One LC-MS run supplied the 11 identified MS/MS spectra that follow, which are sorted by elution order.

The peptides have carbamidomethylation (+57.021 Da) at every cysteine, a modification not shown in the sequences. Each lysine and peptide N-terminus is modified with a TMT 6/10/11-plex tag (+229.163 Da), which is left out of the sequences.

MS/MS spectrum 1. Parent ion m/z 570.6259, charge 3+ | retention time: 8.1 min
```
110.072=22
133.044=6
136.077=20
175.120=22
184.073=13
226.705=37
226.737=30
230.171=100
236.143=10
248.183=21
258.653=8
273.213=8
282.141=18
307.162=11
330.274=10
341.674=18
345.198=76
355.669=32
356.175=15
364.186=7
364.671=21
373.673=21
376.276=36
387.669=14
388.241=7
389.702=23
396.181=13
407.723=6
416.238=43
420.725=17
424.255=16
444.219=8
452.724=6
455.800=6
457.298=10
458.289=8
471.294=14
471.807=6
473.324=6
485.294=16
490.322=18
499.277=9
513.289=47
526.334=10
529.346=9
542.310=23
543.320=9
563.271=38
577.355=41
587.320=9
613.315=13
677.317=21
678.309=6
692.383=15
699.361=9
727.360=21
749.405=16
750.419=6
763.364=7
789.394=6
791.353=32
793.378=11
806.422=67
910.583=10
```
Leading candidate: DAM[Oxidation]NNLGGDSNK
Confidence: confident
Lower-ranked matches: nothing close
Peak assignments: whole tag (230.171) | b1 (345.198) | y1 (376.276) | a2 (388.241) | b2 (416.238) | y2 (490.322) | b3-CH4SO (499.277) | b3 (563.271) | y3 (577.355) | b4-CH4SO (613.315) | b4 (677.317) | b4 iso1 (678.309) | y4 (692.383) | b5-CH4SO (727.360) | y5 (749.405) | y5 iso1 (750.419) | a5 (763.364) | y6-NH3 (789.394) | b5 (791.353) | y6 (806.422)

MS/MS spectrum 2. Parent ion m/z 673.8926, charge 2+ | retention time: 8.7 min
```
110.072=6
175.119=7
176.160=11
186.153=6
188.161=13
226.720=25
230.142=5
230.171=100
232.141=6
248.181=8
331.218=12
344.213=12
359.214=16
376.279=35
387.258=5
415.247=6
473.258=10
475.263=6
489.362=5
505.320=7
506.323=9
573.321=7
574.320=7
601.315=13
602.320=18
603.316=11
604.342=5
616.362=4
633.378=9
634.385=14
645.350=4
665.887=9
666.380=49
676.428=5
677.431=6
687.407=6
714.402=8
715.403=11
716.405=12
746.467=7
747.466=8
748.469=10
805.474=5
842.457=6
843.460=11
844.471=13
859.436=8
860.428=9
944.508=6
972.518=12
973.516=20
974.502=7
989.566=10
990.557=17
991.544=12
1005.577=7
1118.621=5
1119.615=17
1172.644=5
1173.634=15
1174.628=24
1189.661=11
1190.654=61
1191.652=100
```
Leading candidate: ENQLQEK
Confidence: probable
Lower-ranked matches: nothing close
Peak assignments: whole tag (230.171) | a1 (331.218) | b1 (359.214) | y1 (376.279) | b2 (473.258) | y2 (505.320) | a3 (573.321) | b3 (601.315) | y3 (633.378) | b4 (714.402) | y4 (746.467) | b5 (842.457)

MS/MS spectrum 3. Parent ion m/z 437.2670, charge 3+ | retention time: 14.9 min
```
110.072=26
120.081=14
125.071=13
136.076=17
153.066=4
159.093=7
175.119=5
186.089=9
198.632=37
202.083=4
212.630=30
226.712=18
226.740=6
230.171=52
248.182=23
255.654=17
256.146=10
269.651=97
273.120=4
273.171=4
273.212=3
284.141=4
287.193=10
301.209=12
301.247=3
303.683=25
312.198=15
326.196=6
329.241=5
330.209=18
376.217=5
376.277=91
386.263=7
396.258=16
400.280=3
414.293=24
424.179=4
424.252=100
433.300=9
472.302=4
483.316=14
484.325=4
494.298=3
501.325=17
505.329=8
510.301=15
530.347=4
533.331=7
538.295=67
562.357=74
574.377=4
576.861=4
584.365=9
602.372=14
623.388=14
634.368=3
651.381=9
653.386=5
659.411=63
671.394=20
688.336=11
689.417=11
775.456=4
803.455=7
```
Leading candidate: GHNLPWK
Confidence: confident
Lower-ranked matches: nothing close
Peak assignments: imm H (110.072) | imm W (159.093) | b2^2+ (212.630) | whole tag (230.171) | int PW-CO (256.146) | b3^2+ (269.651) | y2-NH3^2+ (273.171) | int PW (284.141) | b1 (287.193) | b4^2+ (326.196) | y3^2+ (330.209) | y1 (376.277) | a2 (396.258) | b2 (424.252) | a3 (510.301) | b3 (538.295) | y2 (562.357) | a4 (623.388) | b4 (651.381) | y3 (659.411)

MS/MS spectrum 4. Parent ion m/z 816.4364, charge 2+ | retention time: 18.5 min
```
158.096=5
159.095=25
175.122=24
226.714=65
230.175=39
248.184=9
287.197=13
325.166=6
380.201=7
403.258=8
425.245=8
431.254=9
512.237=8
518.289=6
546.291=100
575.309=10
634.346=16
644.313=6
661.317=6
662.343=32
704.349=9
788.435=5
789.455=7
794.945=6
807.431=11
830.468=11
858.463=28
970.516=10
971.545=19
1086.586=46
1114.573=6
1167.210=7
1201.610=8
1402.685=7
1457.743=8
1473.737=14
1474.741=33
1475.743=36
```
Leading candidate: GGSSGSPVIDWQGR
Confidence: confident
Lower-ranked matches: nothing close
Peak assignments: y1-NH3 (158.096) | imm W (159.095) | y1 (175.122) | whole tag (230.175) | b1 (287.197) | a3 (403.258) | int PVID (425.245) | b3 (431.254) | b4 (518.289) | y4 (546.291) | b5 (575.309) | a6 (634.346) | y5 (661.317) | b6 (662.343) | parent-H2O^2+ (807.431) | a8 (830.468) | b8 (858.463) | y8 (970.516) | b9 (971.545) | b10 (1086.586) | y10 (1114.573) | y11 (1201.610) | b13 (1457.743)

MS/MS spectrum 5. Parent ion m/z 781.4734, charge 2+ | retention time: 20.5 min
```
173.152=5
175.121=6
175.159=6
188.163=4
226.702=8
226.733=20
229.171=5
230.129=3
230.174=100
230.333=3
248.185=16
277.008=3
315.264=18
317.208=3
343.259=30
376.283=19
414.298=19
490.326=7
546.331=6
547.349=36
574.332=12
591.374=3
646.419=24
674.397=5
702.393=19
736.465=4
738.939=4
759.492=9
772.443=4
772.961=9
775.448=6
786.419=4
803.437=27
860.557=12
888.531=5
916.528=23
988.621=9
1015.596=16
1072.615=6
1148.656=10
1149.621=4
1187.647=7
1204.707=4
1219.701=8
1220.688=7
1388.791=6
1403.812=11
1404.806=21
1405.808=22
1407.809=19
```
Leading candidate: LACQTIVGNK
Confidence: confident
Lower-ranked matches: nothing close
Peak assignments: whole tag (230.174) | a1 (315.264) | b1 (343.259) | y1 (376.283) | b2 (414.298) | y2 (490.326) | a3 (546.331) | y3 (547.349) | b3 (574.332) | y4 (646.419) | a4 (674.397) | b4 (702.393) | parent-NH3^2+ (772.961) | a5 (775.448) | b5-NH3 (786.419) | b5 (803.437) | y6 (860.557) | a6 (888.531) | b6 (916.528) | y7 (988.621) | b7 (1015.596) | b8 (1072.615) | y8 (1148.656) | y9 (1219.701) | y9 iso1 (1220.688)

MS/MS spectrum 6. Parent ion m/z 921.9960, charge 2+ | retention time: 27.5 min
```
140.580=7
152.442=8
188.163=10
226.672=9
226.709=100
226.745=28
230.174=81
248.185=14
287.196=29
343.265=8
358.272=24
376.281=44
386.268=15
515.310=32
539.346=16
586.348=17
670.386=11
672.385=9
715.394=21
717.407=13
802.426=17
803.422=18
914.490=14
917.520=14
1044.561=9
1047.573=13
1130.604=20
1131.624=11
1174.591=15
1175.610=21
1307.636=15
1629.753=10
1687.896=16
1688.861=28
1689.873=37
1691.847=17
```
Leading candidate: GVEAESIEEMYK
Confidence: confident
Lower-ranked matches: nothing close
Peak assignments: whole tag (230.174) | b1 (287.196) | a2 (358.272) | y1 (376.281) | b2 (386.268) | b3 (515.310) | y2 (539.346) | b4 (586.348) | y3 (670.386) | b5 (715.394) | b6 (802.426) | b8 (1044.561)

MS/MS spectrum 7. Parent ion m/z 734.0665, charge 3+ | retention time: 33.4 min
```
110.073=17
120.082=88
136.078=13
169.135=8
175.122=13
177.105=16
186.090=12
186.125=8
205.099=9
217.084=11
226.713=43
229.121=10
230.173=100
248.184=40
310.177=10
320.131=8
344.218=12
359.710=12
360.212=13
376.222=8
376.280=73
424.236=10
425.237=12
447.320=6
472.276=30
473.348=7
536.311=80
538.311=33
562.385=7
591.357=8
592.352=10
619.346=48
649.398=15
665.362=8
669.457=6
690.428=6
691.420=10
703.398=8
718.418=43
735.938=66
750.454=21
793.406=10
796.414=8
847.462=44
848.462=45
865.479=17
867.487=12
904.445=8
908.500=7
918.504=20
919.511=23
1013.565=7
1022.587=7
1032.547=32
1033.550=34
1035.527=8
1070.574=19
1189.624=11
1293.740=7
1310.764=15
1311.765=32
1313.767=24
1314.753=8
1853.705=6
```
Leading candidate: NQFVEANVGFDTICK
Confidence: confident
Lower-ranked matches: nothing close
Peak assignments: imm F (120.082) | int GF-CO (177.105) | int AN (186.090) | int GF (205.099) | int DT (217.084) | int VE (229.121) | whole tag (230.173) | int GFD (320.131) | b1 (344.218) | y1 (376.280) | y5-H2O^2+ (424.236) | b2 (472.276) | y2 (536.311) | a3 (591.357) | b3 (619.346) | y3 (649.398) | a4 (690.428) | b4 (718.418) | y4 (750.454) | b5 (847.462) | y5-NH3 (848.462) | y5 (865.479) | b6 (918.504) | b6 iso1 (919.511) | b7 (1032.547) | b7 iso1 (1033.550)

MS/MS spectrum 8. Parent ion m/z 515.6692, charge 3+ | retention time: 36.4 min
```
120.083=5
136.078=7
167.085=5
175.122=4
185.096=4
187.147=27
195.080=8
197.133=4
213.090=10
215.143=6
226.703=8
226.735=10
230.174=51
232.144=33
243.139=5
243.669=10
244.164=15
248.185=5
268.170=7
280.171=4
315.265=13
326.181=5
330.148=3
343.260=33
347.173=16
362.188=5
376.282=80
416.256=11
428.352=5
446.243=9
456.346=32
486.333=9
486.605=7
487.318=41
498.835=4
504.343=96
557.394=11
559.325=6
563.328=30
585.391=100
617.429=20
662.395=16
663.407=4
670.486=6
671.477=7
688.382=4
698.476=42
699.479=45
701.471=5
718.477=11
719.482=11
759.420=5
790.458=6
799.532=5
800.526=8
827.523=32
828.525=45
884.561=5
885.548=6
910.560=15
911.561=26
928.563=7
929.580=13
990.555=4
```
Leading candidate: LIELETLQK
Confidence: confident
Lower-ranked matches: nothing close
Peak assignments: int TL-CO (187.147) | int TL-H2O (197.133) | int TL (215.143) | whole tag (230.174) | int IE (243.139) | y2-NH3^2+ (244.164) | a1 (315.265) | b1 (343.260) | y1 (376.282) | a2 (428.352) | b2 (456.346) | y2-H2O (486.333) | y2-NH3 (487.318) | y2 (504.343) | a3 (557.394) | b3 (585.391) | y3 (617.429) | a4 (670.486) | b4 (698.476) | y4 (718.477) | a5 (799.532) | b5 (827.523) | b6-H2O (910.560) | b6 (928.563)

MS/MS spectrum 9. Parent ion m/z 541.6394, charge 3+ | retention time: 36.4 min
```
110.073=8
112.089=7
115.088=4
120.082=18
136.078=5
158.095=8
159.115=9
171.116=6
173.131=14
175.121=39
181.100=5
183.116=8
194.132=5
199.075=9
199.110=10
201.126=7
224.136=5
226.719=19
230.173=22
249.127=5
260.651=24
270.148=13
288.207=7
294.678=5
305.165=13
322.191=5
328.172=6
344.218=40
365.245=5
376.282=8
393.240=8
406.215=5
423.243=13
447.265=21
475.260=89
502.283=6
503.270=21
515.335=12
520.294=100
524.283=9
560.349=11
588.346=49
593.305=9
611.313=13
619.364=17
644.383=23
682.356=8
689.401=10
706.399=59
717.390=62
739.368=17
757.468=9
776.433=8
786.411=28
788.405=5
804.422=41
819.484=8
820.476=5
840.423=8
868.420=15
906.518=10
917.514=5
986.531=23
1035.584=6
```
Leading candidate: NMIESLSVPTFR
Confidence: confident
Lower-ranked matches: nothing close
Peak assignments: imm R-NH3 (112.089) | imm F (120.082) | y1-NH3 (158.095) | int PT-CO (171.116) | int SL-CO (173.131) | y1 (175.121) | int PT-H2O (181.100) | int SL-H2O (183.116) | int PT (199.110) | int SL (201.126) | whole tag (230.173) | int TF (249.127) | y4^2+ (260.651) | y2-NH3 (305.165) | y2 (322.191) | b1 (344.218) | y3-NH3 (406.215) | y3 (423.243) | a2 (447.265) | b2 (475.260) | y4-H2O (502.283) | y4-NH3 (503.270) | y4 (520.294) | a3 (560.349) | b3 (588.346) | y5 (619.364) | a4 (689.401) | y6 (706.399) | b4 (717.390) | a5 (776.433) | b5-H2O (786.411) | b5 (804.422) | y7 (819.484) | y7 iso1 (820.476) | y8 (906.518) | b6 (917.514) | b7-H2O (986.531)

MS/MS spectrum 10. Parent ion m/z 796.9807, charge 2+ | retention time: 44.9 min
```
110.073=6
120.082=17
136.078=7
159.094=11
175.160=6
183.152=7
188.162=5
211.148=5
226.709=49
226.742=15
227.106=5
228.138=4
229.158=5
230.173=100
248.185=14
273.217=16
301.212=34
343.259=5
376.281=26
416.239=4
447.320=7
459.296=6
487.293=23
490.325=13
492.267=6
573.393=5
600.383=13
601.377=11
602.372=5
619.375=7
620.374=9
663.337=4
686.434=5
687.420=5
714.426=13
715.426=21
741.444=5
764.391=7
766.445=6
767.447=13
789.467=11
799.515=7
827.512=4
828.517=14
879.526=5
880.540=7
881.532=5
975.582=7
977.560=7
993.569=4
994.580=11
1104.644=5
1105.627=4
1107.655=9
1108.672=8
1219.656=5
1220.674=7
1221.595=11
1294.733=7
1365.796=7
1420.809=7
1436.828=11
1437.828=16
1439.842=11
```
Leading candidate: AWLNLFENK
Confidence: confident
Lower-ranked matches: nothing close
Peak assignments: imm F (120.082) | imm W (159.094) | whole tag (230.173) | a1 (273.217) | b1 (301.212) | y1 (376.281) | a2 (459.296) | b2 (487.293) | y2 (490.325) | b3 (600.383) | y3 (619.375) | a4 (686.434) | b4 (714.426) | y4 (766.445) | a5 (799.515) | b5 (827.512) | y5 (879.526) | y6 (993.569)

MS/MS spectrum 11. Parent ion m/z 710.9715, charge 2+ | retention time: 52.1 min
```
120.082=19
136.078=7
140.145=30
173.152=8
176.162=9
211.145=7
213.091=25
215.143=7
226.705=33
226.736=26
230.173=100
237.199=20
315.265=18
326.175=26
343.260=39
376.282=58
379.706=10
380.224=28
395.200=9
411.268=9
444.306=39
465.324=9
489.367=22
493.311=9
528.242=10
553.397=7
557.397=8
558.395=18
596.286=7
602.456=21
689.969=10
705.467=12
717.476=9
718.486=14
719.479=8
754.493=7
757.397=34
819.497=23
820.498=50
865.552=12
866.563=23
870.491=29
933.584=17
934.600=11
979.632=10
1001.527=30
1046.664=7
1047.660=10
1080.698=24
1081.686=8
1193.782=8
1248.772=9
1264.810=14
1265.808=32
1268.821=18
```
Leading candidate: LTIFDIIK
Confidence: confident
Lower-ranked matches: nothing close
Peak assignments: imm F (120.082) | whole tag (230.173) | a1 (315.265) | b1 (343.260) | y1 (376.282) | b2 (444.306) | y2 (489.367) | b3 (557.397) | y3 (602.456) | y4 (717.476) | b5 (819.497)

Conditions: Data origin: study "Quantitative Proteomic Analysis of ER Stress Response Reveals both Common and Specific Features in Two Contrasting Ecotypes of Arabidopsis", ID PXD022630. Origin (species): Arabidopsis thaliana. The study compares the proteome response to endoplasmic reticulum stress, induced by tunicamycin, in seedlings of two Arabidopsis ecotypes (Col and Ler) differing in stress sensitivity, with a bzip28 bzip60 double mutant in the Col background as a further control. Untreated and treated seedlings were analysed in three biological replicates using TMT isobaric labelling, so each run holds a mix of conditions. Sample conditions: material: whole seedlings. The digesting enzyme was trypsin. MS2 spectra: HCD, acquired on Q Exactive.